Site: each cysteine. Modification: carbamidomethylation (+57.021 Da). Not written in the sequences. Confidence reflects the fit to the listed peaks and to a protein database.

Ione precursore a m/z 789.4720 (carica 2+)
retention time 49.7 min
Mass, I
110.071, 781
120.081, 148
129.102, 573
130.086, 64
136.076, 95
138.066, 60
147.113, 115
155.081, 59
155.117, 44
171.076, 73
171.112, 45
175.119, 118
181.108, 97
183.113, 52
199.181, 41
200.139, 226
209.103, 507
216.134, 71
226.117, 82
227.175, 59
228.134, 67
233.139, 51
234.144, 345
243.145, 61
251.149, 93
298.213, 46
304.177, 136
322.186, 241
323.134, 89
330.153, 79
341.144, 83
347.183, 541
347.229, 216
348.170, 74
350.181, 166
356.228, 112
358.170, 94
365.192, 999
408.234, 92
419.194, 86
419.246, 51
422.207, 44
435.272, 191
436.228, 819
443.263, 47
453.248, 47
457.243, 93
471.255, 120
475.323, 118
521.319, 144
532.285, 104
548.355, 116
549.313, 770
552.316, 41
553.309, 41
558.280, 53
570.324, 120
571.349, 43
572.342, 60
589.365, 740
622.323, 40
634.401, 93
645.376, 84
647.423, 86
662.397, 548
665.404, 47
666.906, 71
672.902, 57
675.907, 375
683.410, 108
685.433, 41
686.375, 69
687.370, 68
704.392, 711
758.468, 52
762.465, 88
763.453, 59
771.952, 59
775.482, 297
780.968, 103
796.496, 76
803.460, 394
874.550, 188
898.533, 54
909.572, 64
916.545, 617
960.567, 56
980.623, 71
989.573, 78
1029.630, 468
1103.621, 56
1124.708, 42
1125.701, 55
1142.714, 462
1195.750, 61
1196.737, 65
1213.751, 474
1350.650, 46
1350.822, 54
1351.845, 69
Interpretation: NLHALILVN(+0.98)NKISK
Est. probability: 99%
Modifications: deamidation on N9; Monoisotopic mass: 1576.9301 Da; Share of listed intensity explained: 81%; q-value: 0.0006; Measured neutral mass: 1576.929 Da; Order not shown by the fragments: N1-L2
Peak labels: 147.113 -> y1, 234.144 -> y2, 347.229 -> y3, 475.323 -> y4, 589.365 -> y5, 704.392 -> y6, 803.460 -> y7, 916.545 -> y8, 1029.630 -> y9, 1142.714 -> y10, 1213.751 -> y11, 675.907 -> y12^2+, 228.134 -> b2, 365.192 -> b3, 436.228 -> b4, 549.313 -> b5, 662.397 -> b6, 775.482 -> b7, 874.550 -> b8, 989.573 -> b9, 1103.621 -> b10, 552.316 -> b10^2+, 672.902 -> b12^2+, 129.102 -> y1-18, 130.086 -> y1-17, 216.134 -> y2-18, 572.342 -> y5-17, 687.370 -> y6-17, 898.533 -> y8-18, 1124.708 -> y10-18, 666.906 -> y12-18^2+, 347.183 -> b3-18, 348.170 -> b3-17, 532.285 -> b5-17, 645.376 -> b6-17, 200.139 -> a2, 408.234 -> a4, 521.319 -> a5, 634.401 -> a6, 181.108 -> int(HA-28), 199.181 -> int(LI-28), 209.103 -> int(HA), 227.175 -> int(LI), 243.145 -> int(NK), 251.149 -> int(LH), 298.213 -> int(ALI), 322.186 -> int(LHA), 356.228 -> int(NKI), 358.170 -> int(N(+0.98)NK), 435.272 -> int(LHAL), 443.263 -> int(NKIS), 457.243 -> int(VN(+0.98)NK), 471.255 -> int(N(+0.98)NKI), 110.071 -> Imm-H

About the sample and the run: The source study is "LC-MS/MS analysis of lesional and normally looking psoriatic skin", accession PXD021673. The sample derives from Homo sapiens. Protein cleavage by trypsin. Acquired on Q Exactive with HCD.